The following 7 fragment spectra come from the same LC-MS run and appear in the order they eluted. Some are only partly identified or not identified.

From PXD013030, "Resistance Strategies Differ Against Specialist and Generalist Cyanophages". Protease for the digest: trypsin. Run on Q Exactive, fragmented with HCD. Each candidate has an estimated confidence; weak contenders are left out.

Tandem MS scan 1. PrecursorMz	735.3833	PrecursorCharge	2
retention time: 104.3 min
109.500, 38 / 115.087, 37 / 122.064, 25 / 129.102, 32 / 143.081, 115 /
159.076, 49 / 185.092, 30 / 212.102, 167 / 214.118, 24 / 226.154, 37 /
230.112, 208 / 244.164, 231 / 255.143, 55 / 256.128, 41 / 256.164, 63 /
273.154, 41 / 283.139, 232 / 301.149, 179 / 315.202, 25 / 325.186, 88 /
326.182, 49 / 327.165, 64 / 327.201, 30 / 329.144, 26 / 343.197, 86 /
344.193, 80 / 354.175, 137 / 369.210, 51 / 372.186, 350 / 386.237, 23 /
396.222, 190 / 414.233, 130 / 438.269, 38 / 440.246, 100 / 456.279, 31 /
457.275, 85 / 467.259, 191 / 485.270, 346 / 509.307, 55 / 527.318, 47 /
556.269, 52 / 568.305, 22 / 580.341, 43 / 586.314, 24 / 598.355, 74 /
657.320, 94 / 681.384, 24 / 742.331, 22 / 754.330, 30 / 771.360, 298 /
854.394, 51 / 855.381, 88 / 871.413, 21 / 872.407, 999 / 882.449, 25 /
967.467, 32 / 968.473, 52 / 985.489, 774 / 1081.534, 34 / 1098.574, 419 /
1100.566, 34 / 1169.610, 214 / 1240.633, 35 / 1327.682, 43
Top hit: AASAALITNTN(-nh3)SQPK, probability 60%; AASAALITNTNSQ(-nh3)PK, probability 15%
Identified fragments for the leading candidate:
a2: 115.087
y1-H2O: 129.102
b2: 143.081
internal AS: 159.076
b3-H2O: 212.102
y2-H2O: 226.154
b3: 230.112
y2: 244.164
internal AAL: 256.164
a4: 273.154
b4-H2O: 283.139
b4: 301.149
internal SAAL: 343.197
a5: 344.193
b5-H2O: 354.175
b5: 372.186
a6: 457.275
b6-H2O: 467.259
b6: 485.270
y5: 556.269
b7-H2O: 580.341
b7: 598.355
y6: 657.320
b8-H2O: 681.384
y7-NH3: 754.330
y7: 771.360
y8-H2O: 854.394
y8-NH3: 855.381
y8: 872.407
y9-NH3: 968.473
y9: 985.489
y10: 1098.574
y11: 1169.610
y13: 1327.682

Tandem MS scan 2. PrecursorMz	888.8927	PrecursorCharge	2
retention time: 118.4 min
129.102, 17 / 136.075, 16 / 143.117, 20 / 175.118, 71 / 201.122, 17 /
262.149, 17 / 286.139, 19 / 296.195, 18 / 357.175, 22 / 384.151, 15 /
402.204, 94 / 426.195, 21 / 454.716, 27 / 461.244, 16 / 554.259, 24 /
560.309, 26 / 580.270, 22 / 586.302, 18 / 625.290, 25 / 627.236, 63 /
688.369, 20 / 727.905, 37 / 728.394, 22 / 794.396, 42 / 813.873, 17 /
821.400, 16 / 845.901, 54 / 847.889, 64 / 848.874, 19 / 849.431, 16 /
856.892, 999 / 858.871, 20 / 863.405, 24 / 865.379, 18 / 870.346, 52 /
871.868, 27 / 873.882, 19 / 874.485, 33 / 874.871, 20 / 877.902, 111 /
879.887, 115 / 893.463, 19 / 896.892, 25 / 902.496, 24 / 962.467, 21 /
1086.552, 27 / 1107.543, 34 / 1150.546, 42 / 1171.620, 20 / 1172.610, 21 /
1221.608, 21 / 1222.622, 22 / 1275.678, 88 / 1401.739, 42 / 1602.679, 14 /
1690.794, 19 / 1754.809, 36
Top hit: FPSASDM(ox)ESVQGSIQR, carrying a sodium ion in place of a proton (+21.982 Da) at an undetermined site, probability 40%
Identified fragments:
y1: 175.118
y5: 560.309
b6: 627.236
y6: 688.369
prec-CH4SO++: 856.892
y8: 874.485
prec-H2O++: 879.887
y10-CH4SO: 1086.552
y10: 1150.546
b15: 1602.679

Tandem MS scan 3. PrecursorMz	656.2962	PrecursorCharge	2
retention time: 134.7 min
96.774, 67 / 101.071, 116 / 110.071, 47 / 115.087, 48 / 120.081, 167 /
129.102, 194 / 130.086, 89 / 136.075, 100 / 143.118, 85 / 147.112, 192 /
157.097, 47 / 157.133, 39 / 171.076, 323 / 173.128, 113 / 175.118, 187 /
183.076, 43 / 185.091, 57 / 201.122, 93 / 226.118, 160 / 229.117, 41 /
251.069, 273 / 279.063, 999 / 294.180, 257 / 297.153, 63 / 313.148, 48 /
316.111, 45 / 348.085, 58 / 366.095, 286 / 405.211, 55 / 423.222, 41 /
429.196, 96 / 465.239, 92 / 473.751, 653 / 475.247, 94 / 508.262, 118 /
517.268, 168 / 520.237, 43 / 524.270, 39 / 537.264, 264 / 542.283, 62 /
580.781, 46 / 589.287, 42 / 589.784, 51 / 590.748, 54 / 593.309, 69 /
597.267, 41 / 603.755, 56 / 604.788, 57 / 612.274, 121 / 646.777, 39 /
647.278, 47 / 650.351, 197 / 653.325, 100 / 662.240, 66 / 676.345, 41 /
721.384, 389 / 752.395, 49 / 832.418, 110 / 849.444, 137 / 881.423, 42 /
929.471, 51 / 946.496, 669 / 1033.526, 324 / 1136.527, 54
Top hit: DM(diox)SPQALNEFK, probability 85%
Identified fragments:
imm. Q: 101.071
imm. F: 120.081
y1-H2O: 129.102
y1-NH3: 130.086
y1: 147.112
internal SP-CO: 157.097
internal SP: 185.091
internal PQ: 226.118
a2: 251.069
b2: 279.063
y2: 294.180
internal PQA: 297.153
internal SPQ: 313.148
b3-H2O: 348.085
b3: 366.095
y3-H2O: 405.211
y3: 423.222
y8-NH3++: 465.239
y8++: 473.751
y9-H2O++: 508.262
y9++: 517.268
y4-NH3: 520.237
y4: 537.264
y5: 650.351
internal PQALNE: 653.325
b6: 662.240
y6: 721.384
y7-NH3: 832.418
y7: 849.444
y8-NH3: 929.471
y8: 946.496
y9: 1033.526

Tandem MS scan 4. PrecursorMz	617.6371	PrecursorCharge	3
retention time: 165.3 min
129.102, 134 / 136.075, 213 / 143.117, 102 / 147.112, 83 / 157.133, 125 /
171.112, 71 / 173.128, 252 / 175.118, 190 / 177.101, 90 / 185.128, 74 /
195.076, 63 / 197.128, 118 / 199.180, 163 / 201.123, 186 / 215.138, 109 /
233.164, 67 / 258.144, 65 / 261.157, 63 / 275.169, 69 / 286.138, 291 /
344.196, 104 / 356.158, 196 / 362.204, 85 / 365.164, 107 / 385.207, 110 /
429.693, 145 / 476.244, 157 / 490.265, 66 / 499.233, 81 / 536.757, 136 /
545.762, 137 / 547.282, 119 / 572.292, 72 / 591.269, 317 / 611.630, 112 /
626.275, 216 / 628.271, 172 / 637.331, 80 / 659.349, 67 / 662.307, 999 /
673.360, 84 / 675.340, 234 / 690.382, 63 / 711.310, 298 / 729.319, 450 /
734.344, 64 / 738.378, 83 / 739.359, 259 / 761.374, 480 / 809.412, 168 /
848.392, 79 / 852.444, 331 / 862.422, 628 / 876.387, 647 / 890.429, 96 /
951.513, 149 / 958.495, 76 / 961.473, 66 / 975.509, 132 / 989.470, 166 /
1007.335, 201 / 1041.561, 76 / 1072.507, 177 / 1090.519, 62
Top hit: M(ox)IQQE(-h2o)TFLTVADNSGAK, probability 70%; M(ox)IQQET(-h2o)FLTVADNSGAK, probability 10%
Identified fragments for the leading candidate:
y1-H2O: 129.102
internal VA-CO: 143.117
y1: 147.112
internal VA: 171.112
b2-CH4SO: 197.128
y2-NH3: 201.123
internal LT: 215.138
internal FL-CO: 233.164
y3-NH3: 258.144
internal FL: 261.157
y3: 275.169
internal VAD: 286.138
y4: 362.204
y5: 476.244
b4-H2O: 499.233
y6: 591.269
prec-H2O+++: 611.630
b5: 628.271
y7: 662.307
b6-H2O: 711.310
b6: 729.319
y8: 761.374
a7: 848.392
y9: 862.422
b7: 876.387
a8: 961.473
y10: 975.509
b8: 989.470
b9-H2O: 1072.507
b9: 1090.519

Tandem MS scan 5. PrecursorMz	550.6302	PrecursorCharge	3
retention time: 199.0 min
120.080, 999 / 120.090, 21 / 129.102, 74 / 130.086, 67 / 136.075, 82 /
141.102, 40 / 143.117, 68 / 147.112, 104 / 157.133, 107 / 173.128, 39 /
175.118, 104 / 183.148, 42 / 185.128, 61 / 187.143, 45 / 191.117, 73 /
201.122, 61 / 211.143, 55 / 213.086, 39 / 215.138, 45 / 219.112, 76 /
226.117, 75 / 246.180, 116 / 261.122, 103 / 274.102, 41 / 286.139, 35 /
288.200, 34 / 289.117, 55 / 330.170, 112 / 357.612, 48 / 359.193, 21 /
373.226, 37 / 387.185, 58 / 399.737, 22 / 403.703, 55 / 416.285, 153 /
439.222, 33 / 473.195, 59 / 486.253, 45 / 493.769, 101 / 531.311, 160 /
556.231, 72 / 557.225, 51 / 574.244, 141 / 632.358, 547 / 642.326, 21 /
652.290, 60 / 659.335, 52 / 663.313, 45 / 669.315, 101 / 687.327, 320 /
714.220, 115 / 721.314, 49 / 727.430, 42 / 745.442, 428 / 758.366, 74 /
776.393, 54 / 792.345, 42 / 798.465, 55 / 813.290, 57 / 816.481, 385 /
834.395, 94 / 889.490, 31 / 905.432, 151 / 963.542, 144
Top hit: (cam)-GKDDTLFALTDGIVK, probability 35%; GK(cam)DDTLFALTDGIVK, probability 35%
Identified fragments for the leading candidate:
imm. F: 120.080
y1-H2O: 129.102
y1-NH3: 130.086
y1: 147.112
internal AL-CO: 157.133
internal AL: 185.128
internal TL-CO: 187.143
internal FA-CO: 191.117
internal TL: 215.138
internal FA: 219.112
b2-NH3: 226.117
y2: 246.180
internal TDG: 274.102
internal DGI: 286.139
y7++: 373.226
internal LTDG: 387.185
y8-H2O++: 399.737
y4: 416.285
b4: 473.195
y5: 531.311
b5-H2O: 556.231
b5: 574.244
y6: 632.358
a6: 659.335
b6-H2O: 669.315
b6: 687.327
y7-H2O: 727.430
y7: 745.442
y8-H2O: 798.465
y8: 816.481
b7: 834.395
b8: 905.432
y9: 963.542

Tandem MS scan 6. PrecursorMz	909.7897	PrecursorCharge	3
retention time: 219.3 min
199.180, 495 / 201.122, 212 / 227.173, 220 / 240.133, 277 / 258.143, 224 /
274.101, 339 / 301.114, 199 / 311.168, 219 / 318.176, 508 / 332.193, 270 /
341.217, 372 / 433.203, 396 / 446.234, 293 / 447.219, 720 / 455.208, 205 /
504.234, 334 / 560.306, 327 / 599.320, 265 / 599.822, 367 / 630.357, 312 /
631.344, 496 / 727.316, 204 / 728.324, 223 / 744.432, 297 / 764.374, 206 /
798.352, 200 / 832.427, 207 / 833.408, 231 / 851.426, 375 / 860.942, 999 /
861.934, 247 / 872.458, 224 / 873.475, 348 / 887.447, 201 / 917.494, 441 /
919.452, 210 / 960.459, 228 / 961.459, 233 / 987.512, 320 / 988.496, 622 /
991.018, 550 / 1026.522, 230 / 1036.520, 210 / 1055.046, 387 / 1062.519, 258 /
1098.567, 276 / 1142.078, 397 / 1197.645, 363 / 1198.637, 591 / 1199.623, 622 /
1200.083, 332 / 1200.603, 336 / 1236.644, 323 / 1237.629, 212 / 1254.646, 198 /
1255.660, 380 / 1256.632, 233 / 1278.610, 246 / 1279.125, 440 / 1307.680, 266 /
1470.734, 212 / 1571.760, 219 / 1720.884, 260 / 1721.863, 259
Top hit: AVSADSSGAFIGGGELASLK(cm)SFIADGNK, probability 35%
Identified fragments:
b3-H2O: 240.133
b3: 258.143
internal SAD: 274.101
internal GGGE: 301.114
b4-H2O: 311.168
y3: 318.176
internal AFI: 332.193
y4: 433.203
internal FIAD: 447.219
y5: 504.234
y6-H2O: 599.320
b9-H2O: 728.324
y8-H2O: 833.408
y8: 851.426
y24++: 1200.083
y11: 1237.629
y26++: 1279.125
y17: 1721.863

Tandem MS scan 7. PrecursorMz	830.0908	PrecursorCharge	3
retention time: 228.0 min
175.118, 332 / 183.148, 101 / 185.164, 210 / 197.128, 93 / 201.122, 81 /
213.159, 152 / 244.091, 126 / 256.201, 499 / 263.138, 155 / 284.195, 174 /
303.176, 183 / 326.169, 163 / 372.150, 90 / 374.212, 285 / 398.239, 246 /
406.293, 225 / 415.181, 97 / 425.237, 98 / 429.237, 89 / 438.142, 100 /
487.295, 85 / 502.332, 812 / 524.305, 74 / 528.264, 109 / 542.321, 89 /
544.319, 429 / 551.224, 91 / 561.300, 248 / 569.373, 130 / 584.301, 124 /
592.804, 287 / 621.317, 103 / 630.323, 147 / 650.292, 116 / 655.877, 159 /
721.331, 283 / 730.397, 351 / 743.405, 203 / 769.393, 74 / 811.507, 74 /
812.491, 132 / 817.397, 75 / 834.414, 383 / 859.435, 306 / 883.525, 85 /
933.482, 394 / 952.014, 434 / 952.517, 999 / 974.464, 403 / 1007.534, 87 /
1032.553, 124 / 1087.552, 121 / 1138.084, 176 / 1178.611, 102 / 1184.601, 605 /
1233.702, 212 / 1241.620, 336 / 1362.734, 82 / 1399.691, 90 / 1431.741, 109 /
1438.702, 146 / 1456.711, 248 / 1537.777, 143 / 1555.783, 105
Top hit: (cam)-LINYC(cam)LVVGGTGPLDEWGIAGAR, probability 65%
Identified fragments:
y1: 175.118
internal LV-CO: 185.164
internal LV: 213.159
a2: 256.201
b2: 284.195
y3: 303.176
internal PLD: 326.169
y4: 374.212
b3: 398.239
internal NYC(cam): 438.142
y5: 487.295
y6: 544.319
internal INYC(cam): 551.224
b4: 561.300
y11++: 592.804
y12++: 621.317
b5: 721.331
y7: 730.397
y16-H2O++: 769.393
b6: 834.414
y8: 859.435
b7: 933.482
y9: 974.464
b8: 1032.553
y10: 1087.552
y11: 1184.601
y12: 1241.620
y14: 1399.691
y15-H2O: 1438.702
y15: 1456.711
y16-H2O: 1537.777
y16: 1555.783